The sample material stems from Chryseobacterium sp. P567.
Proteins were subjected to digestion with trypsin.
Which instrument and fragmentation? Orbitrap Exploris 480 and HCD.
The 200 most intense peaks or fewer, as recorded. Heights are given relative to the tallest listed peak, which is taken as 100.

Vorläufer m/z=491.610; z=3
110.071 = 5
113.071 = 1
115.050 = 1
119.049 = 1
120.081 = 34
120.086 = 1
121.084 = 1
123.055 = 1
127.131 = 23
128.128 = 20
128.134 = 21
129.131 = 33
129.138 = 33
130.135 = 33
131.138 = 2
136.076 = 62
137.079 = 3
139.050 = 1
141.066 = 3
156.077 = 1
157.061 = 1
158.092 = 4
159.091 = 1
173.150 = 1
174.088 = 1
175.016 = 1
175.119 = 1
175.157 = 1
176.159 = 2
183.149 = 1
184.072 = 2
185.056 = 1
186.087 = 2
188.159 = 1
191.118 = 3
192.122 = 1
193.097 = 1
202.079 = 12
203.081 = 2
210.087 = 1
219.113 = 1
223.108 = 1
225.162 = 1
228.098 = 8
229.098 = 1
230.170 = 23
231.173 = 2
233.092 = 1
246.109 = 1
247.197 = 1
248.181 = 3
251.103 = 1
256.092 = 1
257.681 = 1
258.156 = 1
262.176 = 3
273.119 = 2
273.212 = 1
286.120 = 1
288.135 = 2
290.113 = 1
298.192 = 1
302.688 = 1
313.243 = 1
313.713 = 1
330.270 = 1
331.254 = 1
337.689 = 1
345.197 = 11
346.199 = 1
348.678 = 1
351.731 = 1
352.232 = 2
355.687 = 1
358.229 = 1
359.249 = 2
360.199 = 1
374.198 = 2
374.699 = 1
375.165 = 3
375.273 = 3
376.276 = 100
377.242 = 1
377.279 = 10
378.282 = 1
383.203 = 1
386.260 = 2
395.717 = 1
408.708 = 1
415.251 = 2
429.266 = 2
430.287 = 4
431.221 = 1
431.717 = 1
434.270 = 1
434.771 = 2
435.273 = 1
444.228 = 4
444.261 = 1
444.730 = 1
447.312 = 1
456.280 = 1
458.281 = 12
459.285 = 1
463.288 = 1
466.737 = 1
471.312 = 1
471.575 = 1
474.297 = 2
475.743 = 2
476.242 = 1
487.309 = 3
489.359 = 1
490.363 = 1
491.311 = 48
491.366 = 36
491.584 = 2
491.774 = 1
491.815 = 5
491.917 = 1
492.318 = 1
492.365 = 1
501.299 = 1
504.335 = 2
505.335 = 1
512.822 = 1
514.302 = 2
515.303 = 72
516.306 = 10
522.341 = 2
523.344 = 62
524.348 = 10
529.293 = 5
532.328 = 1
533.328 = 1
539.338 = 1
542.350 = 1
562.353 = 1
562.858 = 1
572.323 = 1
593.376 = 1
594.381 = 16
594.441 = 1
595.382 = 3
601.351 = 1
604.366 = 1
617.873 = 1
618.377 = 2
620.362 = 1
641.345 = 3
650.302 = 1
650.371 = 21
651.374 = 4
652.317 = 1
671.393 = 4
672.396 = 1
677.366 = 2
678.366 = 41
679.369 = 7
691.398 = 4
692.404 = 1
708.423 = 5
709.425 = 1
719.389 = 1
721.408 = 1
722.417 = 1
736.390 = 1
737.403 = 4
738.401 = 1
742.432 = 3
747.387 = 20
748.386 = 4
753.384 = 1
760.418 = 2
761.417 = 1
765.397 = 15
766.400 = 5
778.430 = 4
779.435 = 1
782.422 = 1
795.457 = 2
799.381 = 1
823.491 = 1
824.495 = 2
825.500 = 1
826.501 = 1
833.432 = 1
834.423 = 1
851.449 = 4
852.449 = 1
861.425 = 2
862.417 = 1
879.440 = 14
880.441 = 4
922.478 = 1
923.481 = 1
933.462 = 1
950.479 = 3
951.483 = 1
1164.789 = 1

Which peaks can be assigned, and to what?
  120.081 imm(F)
  121.084 imm(F)+i
  127.131 tag reporter
  128.128 tag reporter
  128.134 tag reporter
  129.131 tag reporter
  129.138 tag reporter
  130.135 tag reporter
  131.138 tag reporter
  136.076 imm(Y)
  137.079 imm(Y)+i
  158.092 internal-NA-CO
  186.087 internal-NA
  191.118 internal-AF-CO
  192.122 internal-AF-CO+i
  219.113 internal-AF
  223.108 internal-YS-CO
  230.170 cleaved tag
  231.173 cleaved tag+i
  233.092 internal-YS-H2O
  251.103 internal-YS
  262.176 y2²⁺
  273.119 internal-SNA
  345.197 b1
  346.199 b1+i
  359.249 y1-NH3
  376.276 y1
  377.279 y1+i
  378.282 y1+2i
  430.287 a2
  458.281 b2
  459.285 b2+i
  487.309 a3
  505.335 y2-H2O
  515.303 b3
  516.306 b3+i
  523.344 y2
  524.348 y2+i
  594.381 y3
  595.382 y3+i
  650.371 a4
  651.374 a4+i
  678.366 b4
  679.369 b4+i
  691.398 y4-NH3
  692.404 y4-NH3+i
  708.423 y4
  709.425 y4+i
  737.403 a5
  738.401 a5+i
  747.387 b5-H2O
  748.386 b5-H2O+i
  765.397 b5
  766.400 b5+i
  778.430 y5-NH3
  779.435 y5-NH3+i
  795.457 y5
  851.449 a6
  852.449 a6+i
  861.425 b6-H2O
  862.417 b6-NH3
  879.440 b6
  880.441 b6+i
  922.478 a7
  923.481 a7+i
  950.479 b7
  951.483 b7+i

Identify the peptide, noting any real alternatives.
(tmt)-DLGYSNAFK(tmt) (0.99)

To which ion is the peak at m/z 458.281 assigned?
That peak, m/z 458.281, is b2: the first 2 residues (DL), charge 1+.